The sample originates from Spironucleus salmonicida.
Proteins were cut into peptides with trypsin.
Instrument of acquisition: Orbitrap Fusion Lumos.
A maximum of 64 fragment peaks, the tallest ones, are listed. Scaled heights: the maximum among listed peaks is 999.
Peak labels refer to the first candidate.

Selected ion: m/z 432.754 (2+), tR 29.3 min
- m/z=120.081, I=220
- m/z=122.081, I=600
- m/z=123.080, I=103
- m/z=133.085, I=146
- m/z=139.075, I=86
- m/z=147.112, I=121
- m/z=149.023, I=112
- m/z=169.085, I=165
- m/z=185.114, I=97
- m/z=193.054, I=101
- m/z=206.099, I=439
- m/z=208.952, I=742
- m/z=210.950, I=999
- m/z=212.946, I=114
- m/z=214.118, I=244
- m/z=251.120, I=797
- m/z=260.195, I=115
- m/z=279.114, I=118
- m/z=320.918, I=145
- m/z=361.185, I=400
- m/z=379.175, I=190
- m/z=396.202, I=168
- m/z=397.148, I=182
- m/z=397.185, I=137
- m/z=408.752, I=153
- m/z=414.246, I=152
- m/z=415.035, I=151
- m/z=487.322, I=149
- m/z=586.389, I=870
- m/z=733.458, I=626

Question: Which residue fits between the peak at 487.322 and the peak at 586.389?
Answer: The distance between the peaks is 99.067, which fits the residue mass of valine (V), 99.068.

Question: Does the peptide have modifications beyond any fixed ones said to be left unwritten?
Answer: No, none.

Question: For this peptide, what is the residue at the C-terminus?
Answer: Lysine, symbol K.

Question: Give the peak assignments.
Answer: 586.39 y5; 251.12 a2; 733.46 y6; 361.19 FVN internal; 120.08 imm(F); 487.32 y4; 147.11 y1; 279.11 b2; 260.20 y2

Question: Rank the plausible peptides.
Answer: MFVNILK
Confidence: 0.98

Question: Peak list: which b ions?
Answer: b2.

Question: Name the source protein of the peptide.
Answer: Uncharacterized protein (SS50377_20139, A0A9P8LZE8), residues 174 to 180 (not unique: other genes encoding it, 1).

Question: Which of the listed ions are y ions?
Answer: y1, y2, y4, y5 and y6.